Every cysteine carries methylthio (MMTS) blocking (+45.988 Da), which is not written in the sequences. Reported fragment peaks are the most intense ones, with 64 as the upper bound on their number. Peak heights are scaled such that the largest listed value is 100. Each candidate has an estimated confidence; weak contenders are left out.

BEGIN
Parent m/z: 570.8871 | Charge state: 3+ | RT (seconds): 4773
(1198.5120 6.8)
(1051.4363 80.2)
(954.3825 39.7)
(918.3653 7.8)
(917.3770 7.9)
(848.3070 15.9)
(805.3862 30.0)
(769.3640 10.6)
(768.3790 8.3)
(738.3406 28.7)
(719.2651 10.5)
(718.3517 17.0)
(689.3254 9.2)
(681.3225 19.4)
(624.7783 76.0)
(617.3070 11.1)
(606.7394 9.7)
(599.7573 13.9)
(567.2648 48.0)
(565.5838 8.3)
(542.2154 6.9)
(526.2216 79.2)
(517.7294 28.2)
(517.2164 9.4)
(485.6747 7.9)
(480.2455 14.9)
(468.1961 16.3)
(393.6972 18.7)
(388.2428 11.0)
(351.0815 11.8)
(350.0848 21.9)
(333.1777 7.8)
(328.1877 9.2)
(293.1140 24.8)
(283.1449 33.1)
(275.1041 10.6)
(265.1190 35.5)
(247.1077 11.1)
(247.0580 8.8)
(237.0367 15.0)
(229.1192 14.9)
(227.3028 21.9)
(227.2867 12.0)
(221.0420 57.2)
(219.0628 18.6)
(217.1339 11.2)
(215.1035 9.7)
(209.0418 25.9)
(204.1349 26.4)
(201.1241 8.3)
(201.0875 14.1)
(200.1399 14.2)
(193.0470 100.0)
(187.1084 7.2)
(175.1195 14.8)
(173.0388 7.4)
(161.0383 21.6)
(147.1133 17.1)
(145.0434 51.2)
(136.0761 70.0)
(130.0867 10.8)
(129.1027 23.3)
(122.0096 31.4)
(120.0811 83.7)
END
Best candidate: CAEYFPCSTHFEGK - near certain
Elemental formula: C74H103N17O22S4; Bonds covered: 12 of 13; Stretches of unproven order: C1-A2
Peak labels: imm. F 120.0811, a1 122.0096, y1-H2O 129.1027, y1-NH3 130.0867, imm. Y 136.0761, y1 147.1133, y2-NH3 187.1084, a2 193.0470, internal AE 201.0875, y2 204.1349, internal CS-CO 209.0418, internal PC-CO 219.0628, b2 221.0420, internal CS 237.0367, internal PC 247.0580, internal EY-CO 265.1190, internal EY-H2O 275.1041, internal EY 293.1140, y3 333.1777, b3 350.0848, y4 480.2455, y9-H2O^2 517.2164, y9^2 526.2216, y10^2 599.7573, y5 617.3070, y6 718.3517, internal PCSTHF 719.2651, y7 805.3862, y8 954.3825, y9 1051.4363, y10 1198.5120

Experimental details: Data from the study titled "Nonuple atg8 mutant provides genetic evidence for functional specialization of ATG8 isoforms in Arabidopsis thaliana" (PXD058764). The biological material was derived from Arabidopsis thaliana. Proteolysis: trypsin. Note that the data were acquired on Orbitrap Exploris 480 with HCD fragmentation.